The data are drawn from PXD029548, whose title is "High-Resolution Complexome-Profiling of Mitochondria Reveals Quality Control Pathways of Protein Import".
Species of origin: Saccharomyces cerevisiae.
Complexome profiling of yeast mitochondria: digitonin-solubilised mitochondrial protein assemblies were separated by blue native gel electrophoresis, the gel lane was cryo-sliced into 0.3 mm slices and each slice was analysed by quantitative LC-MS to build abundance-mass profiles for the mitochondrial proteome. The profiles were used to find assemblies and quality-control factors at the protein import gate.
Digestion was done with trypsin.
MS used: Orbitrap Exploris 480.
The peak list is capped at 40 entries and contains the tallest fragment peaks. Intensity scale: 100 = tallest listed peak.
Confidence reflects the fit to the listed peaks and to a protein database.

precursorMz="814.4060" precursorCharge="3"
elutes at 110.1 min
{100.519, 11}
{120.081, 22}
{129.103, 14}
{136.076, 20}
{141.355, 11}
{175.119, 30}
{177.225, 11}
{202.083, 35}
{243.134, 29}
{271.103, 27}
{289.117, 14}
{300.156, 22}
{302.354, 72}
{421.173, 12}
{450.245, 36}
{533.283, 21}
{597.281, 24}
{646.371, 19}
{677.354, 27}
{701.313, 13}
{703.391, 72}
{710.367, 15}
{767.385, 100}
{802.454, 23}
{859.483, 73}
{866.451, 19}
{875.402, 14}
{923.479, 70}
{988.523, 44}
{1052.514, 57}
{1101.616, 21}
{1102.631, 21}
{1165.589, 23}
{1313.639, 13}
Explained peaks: y1 +R = 175.119 | y3 +FQ = 450.245 | y4 +M[+15.9949] = 597.281 | y5 +L = 710.367 | y6 +G = 767.385 | y7 +V = 866.451 | y8 +G = 923.479 | y9 +E = 1052.514 | y10 +I = 1165.589 | b2 +NS = 202.083 | b3 +S = 289.117 | y4-CH4SO = 533.283 | y6-CH4SO = 703.391 | y7-CH4SO = 802.454 | y8-CH4SO = 859.483 | y9-CH4SO = 988.523 | b3-H2O = 271.103 | internal IE = 243.134 | internal IEG = 300.156 | imm. F = 120.081
Top candidate: NSSITC[+57.0215]AC[+57.0215]LLGVIEGVGLM[+15.9949]FQR
Reliability: secure
Modifications: carbamidomethylation on C6, carbamidomethylation on C8 and oxidation on M19; Elemental formula: C103H173N29O33S3; Calculated mass: 2440.1913 Da; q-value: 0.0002; Protein's organism: Saccharomyces cerevisiae; Residues the ladder does not order: N1-S2, I4-V12, F20-Q21